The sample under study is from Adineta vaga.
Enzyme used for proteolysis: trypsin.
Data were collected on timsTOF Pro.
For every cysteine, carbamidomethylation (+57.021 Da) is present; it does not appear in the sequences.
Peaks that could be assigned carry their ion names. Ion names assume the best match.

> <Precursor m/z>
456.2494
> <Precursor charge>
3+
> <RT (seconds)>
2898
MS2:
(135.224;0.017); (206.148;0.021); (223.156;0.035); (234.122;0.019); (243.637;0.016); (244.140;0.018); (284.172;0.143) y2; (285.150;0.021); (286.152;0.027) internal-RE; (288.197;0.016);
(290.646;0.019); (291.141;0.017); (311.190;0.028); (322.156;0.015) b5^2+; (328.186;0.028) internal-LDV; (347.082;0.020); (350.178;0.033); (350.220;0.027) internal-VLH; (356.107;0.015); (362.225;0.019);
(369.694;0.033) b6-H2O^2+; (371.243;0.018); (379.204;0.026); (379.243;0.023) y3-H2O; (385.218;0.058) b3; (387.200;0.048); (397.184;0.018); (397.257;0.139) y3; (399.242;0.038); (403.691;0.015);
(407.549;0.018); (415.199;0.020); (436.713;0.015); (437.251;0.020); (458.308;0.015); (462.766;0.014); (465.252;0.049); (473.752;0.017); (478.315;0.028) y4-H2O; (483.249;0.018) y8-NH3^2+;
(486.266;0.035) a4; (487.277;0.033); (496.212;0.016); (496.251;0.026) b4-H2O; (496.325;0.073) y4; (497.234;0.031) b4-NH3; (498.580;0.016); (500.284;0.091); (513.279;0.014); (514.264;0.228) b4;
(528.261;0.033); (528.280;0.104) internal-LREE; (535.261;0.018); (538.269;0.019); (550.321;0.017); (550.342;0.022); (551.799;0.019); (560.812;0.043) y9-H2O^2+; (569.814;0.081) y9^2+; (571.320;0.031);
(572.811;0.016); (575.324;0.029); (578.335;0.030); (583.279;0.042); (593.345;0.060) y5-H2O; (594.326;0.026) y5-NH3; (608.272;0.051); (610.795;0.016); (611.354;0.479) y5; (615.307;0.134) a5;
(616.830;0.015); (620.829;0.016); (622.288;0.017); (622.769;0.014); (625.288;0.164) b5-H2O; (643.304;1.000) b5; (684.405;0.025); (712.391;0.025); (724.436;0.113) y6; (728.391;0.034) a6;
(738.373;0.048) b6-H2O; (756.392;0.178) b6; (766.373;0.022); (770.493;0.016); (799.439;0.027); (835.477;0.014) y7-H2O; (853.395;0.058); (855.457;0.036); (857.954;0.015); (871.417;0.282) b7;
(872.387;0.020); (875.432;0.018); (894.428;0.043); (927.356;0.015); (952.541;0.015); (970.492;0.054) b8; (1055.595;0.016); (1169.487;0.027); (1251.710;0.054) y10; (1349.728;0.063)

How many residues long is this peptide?
Residues: 11.

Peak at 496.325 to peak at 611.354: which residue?
They sit 115.029 apart, and that matches aspartate (D) (residue mass 115.027).

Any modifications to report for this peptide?
No.

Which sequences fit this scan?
{"DLREELDVLHK": "99%"}

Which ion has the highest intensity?
The annotation at m/z 643.304 is b5, which stands for the first 5 residues (DLREE), charge 1+.